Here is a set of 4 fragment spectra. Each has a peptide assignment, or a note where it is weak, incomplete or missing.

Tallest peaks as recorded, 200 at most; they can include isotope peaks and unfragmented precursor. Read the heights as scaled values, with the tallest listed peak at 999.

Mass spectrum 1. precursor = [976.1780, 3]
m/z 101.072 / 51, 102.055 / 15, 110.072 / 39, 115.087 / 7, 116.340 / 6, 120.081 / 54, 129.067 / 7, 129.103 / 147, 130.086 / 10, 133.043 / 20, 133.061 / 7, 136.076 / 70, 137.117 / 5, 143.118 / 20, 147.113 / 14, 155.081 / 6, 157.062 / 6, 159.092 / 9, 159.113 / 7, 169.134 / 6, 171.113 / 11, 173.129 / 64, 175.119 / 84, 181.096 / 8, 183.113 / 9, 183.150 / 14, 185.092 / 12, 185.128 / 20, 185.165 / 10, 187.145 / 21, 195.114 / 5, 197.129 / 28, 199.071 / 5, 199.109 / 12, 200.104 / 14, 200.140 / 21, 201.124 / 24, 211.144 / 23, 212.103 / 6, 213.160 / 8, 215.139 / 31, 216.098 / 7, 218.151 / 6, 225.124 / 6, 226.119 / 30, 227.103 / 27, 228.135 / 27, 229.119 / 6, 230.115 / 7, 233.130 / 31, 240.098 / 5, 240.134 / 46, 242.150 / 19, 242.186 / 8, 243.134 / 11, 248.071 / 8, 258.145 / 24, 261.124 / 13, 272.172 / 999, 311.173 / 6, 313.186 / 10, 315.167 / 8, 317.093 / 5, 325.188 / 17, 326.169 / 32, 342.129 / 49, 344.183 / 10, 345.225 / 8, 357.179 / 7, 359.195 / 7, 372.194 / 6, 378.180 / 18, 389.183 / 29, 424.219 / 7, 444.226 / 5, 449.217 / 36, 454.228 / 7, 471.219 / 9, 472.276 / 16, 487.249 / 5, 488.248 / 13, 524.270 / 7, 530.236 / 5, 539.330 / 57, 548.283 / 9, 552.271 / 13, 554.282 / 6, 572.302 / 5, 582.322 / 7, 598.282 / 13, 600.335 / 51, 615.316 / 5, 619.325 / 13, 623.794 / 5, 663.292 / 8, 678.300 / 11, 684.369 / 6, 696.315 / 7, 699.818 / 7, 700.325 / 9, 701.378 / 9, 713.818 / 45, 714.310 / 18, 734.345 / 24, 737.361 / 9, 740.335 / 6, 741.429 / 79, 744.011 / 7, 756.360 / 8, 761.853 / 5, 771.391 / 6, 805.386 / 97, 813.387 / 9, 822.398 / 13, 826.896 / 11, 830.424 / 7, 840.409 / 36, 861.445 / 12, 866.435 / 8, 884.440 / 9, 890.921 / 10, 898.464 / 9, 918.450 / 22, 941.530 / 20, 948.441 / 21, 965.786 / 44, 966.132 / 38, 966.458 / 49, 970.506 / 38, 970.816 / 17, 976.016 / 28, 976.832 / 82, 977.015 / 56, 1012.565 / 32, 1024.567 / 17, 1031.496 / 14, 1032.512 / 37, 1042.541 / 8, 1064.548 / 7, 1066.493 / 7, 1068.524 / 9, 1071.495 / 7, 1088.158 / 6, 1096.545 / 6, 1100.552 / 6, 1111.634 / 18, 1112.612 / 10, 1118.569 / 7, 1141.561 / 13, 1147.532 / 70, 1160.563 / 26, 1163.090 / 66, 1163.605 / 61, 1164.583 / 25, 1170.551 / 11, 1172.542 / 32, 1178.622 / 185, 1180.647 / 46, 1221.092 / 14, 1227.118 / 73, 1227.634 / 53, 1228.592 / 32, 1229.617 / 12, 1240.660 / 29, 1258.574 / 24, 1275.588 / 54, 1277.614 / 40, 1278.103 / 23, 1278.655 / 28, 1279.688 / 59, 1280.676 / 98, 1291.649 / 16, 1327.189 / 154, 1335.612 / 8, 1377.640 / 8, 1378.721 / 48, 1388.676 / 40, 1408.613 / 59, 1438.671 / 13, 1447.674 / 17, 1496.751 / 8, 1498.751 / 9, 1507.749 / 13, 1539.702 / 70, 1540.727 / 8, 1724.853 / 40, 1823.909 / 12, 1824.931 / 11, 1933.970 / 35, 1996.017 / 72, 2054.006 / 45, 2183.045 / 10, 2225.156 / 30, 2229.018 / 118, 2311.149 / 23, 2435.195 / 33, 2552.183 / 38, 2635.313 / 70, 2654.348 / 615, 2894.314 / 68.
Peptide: ITEKQTEVQTALSELSGRPMPQLDPR isolated at M+2
Confidence: 60%
Observed mass: 2925.512 Da (M+2 peak)
Matched peaks: 272.172 = y2, 1327.189 = b24^2, 175.119 = y1, 1227.118 = y22^2, 1996.017 = y18, 2635.313 = b24-H2O, 1163.090 = y21^2, 600.335 = b5, 101.072 = immonium Q, 240.134 = int LSG-H2O, 326.169 = b3-H2O, 215.139 = b2, 197.129 = b2-H2O, 258.145 = int LSG, 187.145 = a2, 472.276 = b4, 102.055 = immonium E, 1141.561 = b10-NH3, 344.183 = b3, 701.378 = b6, 582.322 = b5-H2O, 357.179 = int EVQ, 359.195 = int TEK, 454.228 = int PQLD, 830.424 = b7, 771.391 = b14-NH3^2, 487.249 = int TEKQ, 615.316 = b11^2

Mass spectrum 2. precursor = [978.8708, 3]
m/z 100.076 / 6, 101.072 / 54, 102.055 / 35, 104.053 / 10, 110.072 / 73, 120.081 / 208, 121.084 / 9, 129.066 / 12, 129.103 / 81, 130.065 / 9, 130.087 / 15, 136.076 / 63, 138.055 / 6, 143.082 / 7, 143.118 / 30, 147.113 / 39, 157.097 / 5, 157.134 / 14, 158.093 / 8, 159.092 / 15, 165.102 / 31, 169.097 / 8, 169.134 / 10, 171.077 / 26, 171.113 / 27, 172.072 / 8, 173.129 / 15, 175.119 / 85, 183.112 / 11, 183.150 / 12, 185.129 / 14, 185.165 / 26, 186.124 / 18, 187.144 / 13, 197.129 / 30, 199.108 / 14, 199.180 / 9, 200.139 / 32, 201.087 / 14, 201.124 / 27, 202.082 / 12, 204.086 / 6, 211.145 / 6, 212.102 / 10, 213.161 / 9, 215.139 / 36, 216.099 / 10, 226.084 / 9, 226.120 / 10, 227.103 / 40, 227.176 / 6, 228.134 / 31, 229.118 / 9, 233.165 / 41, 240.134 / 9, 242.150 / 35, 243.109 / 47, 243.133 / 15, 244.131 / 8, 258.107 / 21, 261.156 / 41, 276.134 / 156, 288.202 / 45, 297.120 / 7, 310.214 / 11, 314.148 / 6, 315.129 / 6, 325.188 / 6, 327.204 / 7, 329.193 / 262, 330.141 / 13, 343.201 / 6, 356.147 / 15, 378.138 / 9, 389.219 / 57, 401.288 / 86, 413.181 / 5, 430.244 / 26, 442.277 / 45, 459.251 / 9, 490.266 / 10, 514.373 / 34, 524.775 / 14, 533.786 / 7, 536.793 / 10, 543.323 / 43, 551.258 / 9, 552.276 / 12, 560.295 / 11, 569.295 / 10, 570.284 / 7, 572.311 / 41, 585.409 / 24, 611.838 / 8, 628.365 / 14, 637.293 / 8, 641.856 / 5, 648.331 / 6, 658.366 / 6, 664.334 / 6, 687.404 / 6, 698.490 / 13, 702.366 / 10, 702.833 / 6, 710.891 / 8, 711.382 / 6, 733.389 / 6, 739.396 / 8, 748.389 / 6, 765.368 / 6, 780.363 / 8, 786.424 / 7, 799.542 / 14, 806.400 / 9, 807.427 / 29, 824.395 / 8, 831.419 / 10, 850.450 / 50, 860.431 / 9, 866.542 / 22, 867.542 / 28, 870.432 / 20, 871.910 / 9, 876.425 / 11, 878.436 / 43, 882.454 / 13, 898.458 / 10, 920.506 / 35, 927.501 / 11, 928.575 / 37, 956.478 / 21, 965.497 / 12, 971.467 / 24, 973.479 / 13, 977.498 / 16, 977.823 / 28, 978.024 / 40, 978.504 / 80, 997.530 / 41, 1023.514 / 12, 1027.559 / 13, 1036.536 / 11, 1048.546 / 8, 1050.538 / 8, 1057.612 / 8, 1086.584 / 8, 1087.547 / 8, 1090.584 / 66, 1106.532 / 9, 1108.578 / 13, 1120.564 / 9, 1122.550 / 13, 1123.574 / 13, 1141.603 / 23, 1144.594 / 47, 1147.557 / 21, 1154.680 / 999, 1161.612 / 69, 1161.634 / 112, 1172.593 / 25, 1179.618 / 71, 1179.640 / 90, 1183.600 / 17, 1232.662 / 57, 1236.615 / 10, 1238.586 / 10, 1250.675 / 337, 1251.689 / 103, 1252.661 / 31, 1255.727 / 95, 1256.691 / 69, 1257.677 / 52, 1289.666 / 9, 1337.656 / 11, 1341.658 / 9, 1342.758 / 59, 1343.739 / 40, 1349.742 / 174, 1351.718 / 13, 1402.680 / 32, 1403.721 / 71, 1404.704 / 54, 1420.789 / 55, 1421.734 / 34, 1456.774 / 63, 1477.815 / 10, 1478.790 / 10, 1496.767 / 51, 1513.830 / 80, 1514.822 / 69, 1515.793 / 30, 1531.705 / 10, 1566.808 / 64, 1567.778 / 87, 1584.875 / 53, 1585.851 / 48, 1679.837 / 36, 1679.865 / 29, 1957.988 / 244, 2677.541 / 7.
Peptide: LTLVQHDLSTAAVAGNSTPEETLALLIR isolated at M+1
Confidence: 98%
Modified residues: none
Elemental formula: C128H217N35O43
Observed mass: 2933.591 Da (M+1 peak)
Matched peaks: 1154.680 = y10, 1250.675 = b12, 1349.742 = b13, 1161.634 = b11-H2O, 1251.689 = b12 isotope, 1255.727 = y11, 1179.640 = b11, 401.288 = y3, 175.119 = y1, 1513.830 = y14, 110.072 = immonium H, 1514.822 = y14 isotope, 1090.584 = b10-H2O, 1342.758 = y12, 1232.662 = b12-H2O, 1420.789 = b14, 101.072 = immonium Q, 1584.875 = y15, 243.109 = int AGN, 288.202 = y2, 227.103 = int PE, 928.575 = y8, 215.139 = b2, 102.055 = immonium E, 242.150 = int AAV, 514.373 = y4, 200.139 = int VQ-CO, 228.134 = int VQ, 197.129 = b2-H2O, 143.118 = int AV-CO, 807.427 = b7, 171.113 = int AV, 201.124 = int LS, 185.165 = int LV-CO, 585.409 = y5, 173.129 = int LS-CO, 356.147 = int PEE, 185.129 = int LA, 799.542 = y7, 199.108 = int TP, 157.134 = int LA-CO, 628.365 = y11^2, 1351.718 = y26-NH3^2, 187.144 = a2, 698.490 = y6, 330.141 = int AGNS, 202.082 = int NS, 129.066 = int AG, 310.214 = b3-H2O, 183.112 = int LS-H2O, 226.120 = int TAA-H2O, 831.419 = b17-NH3^2, 1477.815 = b15, 229.118 = int DL, 213.161 = int LV, 199.180 = int LL-CO, 244.131 = int TAA, 172.072 = int GN, 1057.612 = y9, 158.093 = y1-NH3, 710.891 = b14^2, 739.396 = b15^2, 143.082 = int AA, 227.176 = int LL, 343.201 = int TAAV

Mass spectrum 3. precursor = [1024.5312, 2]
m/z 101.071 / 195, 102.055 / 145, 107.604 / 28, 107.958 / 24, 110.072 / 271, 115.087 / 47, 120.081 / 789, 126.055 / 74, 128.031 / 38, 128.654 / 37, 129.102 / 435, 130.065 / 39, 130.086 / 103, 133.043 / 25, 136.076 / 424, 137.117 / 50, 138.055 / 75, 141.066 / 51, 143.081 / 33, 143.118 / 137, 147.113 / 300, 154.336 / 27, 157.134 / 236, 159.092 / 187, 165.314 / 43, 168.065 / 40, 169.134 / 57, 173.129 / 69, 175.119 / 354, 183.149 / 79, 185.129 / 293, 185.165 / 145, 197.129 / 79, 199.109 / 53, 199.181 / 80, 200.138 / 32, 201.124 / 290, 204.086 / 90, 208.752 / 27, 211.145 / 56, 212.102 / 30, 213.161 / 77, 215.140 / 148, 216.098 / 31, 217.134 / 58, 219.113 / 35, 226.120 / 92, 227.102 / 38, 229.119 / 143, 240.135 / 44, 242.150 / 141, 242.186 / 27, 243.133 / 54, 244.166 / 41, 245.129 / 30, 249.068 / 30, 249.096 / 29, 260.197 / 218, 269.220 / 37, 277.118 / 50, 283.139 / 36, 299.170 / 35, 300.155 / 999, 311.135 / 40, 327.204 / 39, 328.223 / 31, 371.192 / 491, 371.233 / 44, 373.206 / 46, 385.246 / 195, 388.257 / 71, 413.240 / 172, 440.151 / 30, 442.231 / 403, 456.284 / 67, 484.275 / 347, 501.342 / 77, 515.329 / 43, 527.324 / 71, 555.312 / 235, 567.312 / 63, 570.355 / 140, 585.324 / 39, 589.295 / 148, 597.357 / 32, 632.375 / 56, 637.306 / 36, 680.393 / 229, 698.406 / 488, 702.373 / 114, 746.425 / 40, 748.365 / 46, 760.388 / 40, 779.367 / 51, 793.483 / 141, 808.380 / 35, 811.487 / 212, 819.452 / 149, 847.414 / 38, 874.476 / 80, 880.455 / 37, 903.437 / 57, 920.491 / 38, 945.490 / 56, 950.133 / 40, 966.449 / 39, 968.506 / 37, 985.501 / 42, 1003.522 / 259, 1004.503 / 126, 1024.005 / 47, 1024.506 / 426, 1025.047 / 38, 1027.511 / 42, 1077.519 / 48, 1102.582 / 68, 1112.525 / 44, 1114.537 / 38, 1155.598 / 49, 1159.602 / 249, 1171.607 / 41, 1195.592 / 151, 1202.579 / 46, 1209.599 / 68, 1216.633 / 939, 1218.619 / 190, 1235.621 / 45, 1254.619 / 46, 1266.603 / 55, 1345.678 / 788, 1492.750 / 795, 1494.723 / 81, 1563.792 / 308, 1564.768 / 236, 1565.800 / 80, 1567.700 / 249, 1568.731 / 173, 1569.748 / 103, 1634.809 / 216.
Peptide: AIDIAAFEGGVEQNMLQIK isolated at M+1
Confidence: 99%
Modified residues: none
Elemental formula: C90H147N23O29S
Observed mass: 2047.048 Da (M+1 peak)
Matched peaks: 300.155 = b3, 1216.633 = y11, 1492.750 = y13, 120.081 = immonium F, 1345.678 = y12, 371.192 = int DIAA, 129.102 = y1-H2O, 484.275 = b5, 1563.792 = y14, 147.113 = y1, 185.129 = b2, 201.124 = int ID-CO, 1003.522 = y8, 1159.602 = y10, 157.134 = a2, 555.312 = b6, 260.197 = y2, 1634.809 = y15, 101.071 = immonium Q, 385.246 = a4, 413.240 = b4, 102.055 = immonium E, 229.119 = int ID, 242.150 = int LQ, 702.373 = b7, 130.086 = y1-NH3, 874.476 = y7, 501.342 = y4, 388.257 = y3, 1102.582 = y9, 456.284 = a5, 217.134 = int ML-CO, 632.375 = y5, 277.118 = int FE, 115.087 = int AA-CO, 371.233 = y3-NH3, 985.501 = y8-H2O, 746.425 = y6, 219.113 = int AF, 143.081 = int AA, 245.129 = int ML, 242.186 = y2-H2O

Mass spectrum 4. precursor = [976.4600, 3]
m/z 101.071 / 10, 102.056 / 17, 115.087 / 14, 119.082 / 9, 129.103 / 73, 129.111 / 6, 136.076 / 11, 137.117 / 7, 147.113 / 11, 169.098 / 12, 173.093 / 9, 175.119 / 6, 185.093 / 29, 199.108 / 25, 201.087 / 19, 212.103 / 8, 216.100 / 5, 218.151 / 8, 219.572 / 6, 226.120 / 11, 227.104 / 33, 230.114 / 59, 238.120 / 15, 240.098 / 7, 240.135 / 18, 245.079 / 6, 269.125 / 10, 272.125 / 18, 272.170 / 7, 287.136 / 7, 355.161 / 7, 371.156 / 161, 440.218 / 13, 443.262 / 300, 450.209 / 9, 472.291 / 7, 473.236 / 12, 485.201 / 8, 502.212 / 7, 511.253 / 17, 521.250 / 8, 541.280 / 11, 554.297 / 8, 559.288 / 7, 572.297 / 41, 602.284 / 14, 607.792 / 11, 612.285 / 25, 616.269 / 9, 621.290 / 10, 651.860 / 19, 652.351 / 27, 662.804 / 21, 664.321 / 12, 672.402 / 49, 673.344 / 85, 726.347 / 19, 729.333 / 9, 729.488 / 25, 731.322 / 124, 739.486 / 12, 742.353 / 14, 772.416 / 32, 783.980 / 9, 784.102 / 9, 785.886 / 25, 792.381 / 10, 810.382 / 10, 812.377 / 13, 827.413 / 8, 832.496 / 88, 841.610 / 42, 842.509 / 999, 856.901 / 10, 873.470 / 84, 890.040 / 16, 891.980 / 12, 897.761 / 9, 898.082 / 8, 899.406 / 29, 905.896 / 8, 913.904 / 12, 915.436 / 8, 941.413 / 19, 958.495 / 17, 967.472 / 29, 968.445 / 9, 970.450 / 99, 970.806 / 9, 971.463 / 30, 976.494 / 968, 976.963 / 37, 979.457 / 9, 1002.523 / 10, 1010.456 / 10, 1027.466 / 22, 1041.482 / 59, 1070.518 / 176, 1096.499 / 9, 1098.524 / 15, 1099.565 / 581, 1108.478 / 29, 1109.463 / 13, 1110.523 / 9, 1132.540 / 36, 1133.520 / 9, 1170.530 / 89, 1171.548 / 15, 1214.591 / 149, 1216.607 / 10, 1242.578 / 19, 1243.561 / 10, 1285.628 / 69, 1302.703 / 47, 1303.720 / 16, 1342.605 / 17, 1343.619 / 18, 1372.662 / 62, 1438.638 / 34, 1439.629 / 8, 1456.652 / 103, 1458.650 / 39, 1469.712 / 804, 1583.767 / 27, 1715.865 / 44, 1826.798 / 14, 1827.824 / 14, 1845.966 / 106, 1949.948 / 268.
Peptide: TQKDEEPAAAEATNPSADPETVTEPQAK isolated at M+2
Confidence: 99%
Modified residues: none
Elemental formula: C121H193N33O51
Observed mass: 2926.358 Da (M+2 peak)
Matched peaks: 1469.712 = y14, 1099.565 = y10, 443.262 = y4, 371.156 = int PSAD, 1214.591 = y11, 731.322 = b6, 1456.652 = b14, 970.450 = b9, 1170.530 = b11, 673.344 = y6, 873.470 = y8, 129.103 = y1-H2O, 1285.628 = y12, 1372.662 = y13, 230.114 = b2, 1041.482 = b10, 572.297 = y5, 1438.638 = b14-H2O, 227.104 = int EP, 772.416 = y7, 899.406 = b8, 185.093 = int PS, 1583.767 = y15, 199.108 = int EP-CO, 612.285 = b12-H2O^2, 662.804 = b13-H2O^2, 726.347 = y14-H2O^2, 201.087 = int AE, 272.125 = int AAE, 1343.619 = b13 isotope, 240.135 = int PAA, 102.056 = immonium E, 511.253 = int PAAAEA, 1342.605 = b13, 1826.798 = b18, 602.284 = b5, 913.904 = b18^2, 169.098 = int PA, 473.236 = b4, 607.792 = y11^2, 541.280 = y10-H2O^2, 147.113 = y1, 226.120 = int PQ, 101.071 = immonium Q, 621.290 = b12^2, 1002.523 = y9, 792.381 = y15^2, 269.125 = int ATN-H2O, 173.093 = int AT, 450.209 = b8^2, 521.250 = b10^2, 212.103 = b2-H2O, 218.151 = y2, 554.297 = y5-H2O, 287.136 = int ATN, 502.212 = int KDEE, 355.161 = int EPQ, 245.079 = int DE, 216.100 = int TN

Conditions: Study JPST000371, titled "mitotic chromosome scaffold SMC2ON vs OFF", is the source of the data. Source species: Gallus gallus. The digesting enzyme was trypsin. Spectra from LTQ Orbitrap Velos.